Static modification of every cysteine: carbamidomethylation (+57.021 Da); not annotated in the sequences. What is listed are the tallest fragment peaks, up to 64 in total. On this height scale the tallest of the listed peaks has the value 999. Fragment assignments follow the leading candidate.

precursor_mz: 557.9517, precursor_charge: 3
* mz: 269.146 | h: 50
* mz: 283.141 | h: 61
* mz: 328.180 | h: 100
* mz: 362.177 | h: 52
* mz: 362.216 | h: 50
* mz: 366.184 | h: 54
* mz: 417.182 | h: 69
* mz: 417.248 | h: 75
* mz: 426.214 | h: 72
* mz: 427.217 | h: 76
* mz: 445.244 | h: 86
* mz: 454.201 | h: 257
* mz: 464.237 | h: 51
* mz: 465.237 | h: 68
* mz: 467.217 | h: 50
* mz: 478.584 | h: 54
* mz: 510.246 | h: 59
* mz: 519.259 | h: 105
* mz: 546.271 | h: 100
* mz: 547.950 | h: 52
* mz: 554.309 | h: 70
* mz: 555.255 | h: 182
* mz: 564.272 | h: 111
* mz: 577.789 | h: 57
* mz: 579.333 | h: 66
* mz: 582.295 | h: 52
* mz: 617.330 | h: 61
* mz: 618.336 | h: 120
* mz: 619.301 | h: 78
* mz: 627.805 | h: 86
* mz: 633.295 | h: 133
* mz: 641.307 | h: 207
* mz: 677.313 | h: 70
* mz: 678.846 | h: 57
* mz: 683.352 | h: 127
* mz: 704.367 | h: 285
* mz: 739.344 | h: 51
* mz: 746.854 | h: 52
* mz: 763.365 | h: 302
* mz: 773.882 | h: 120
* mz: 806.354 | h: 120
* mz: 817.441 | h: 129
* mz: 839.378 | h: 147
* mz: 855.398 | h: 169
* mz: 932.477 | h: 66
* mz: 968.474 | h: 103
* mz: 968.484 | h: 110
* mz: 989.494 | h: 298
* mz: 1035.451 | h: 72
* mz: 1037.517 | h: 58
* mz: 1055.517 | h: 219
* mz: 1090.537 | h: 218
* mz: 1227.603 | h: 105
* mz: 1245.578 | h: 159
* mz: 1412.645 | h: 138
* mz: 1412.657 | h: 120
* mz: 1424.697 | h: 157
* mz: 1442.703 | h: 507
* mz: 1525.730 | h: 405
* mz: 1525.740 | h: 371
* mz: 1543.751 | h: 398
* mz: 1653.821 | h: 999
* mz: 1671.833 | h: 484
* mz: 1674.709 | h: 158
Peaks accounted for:
1442.703  y14
1671.833  precursor
1525.730  b15
1543.751  y15
763.365  b15 2+
989.494  y9
704.367  y6
1055.517  b11
1090.537  y10
641.307  b13 2+
855.398  b9
1424.697  y14-H2O
1412.645  b14
817.441  y7
683.352  b7
968.484  b10
519.259  b11-H2O 2+
1227.603  y11
445.244  b5
427.217  int. ISPE
417.248  a5
932.477  y8
283.141  b6-NH3 2+
617.330  y5
1037.517  b11-H2O
362.177  b8-NH3 2+
582.295  b6
Possible peptides: {"KTSGAHTGDISPEMLK": "99%"}
Calculated mass: 1670.8298 Da
Mass error: +2.1 ppm
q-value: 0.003
Protein match: Triosephosphate isomerase (tpiA, Q57D01)
Position in protein: 73-88
Species: Brucella abortus
Stretches of unproven order: S3-A5, P12-E13

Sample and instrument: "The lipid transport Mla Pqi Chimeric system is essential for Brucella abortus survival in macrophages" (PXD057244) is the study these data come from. The sample analysed here came from Brucella abortus. Sample conditions: material: cell lysate; extract: Strep-tag affinity pull-down of MpcA (MagStrep XT beads). Digestion: trypsin. MS/MS acquired on timsTOF Pro.